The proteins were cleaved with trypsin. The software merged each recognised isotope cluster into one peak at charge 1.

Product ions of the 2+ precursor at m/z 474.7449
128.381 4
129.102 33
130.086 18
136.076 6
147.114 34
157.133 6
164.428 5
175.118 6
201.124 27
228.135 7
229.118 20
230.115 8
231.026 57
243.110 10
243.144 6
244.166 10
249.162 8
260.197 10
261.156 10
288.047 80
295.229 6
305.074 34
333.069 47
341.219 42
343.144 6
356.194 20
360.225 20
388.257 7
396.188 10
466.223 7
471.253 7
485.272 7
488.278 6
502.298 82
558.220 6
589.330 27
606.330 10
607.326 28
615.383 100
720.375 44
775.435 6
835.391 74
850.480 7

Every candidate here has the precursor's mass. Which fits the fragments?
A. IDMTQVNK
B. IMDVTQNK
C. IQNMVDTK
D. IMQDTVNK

Answer: A (IDMTQVNK). Per candidate, the matched b and y ions number 8 for A, 4 for B, 3 for C and 4 for D.

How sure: near certain
Annotation:
| m/z | ion |
|---|---|
| 147.114 | y1+ |
| 261.156 | y2+ |
| 360.225 | y3+ |
| 488.278 | y4+ |
| 589.330 | y5+ |
| 720.375 | y6+ |
| 835.391 | y7+ |
| 229.118 | b2+ |
| 129.102 | y1-H2O+ |
| 130.086 | y1-NH3+ |
| 243.144 | y2-H2O+ |
| 471.253 | y4-NH3+ |
| 201.124 | a2+ |
| 466.223 | precursor-NH3++ |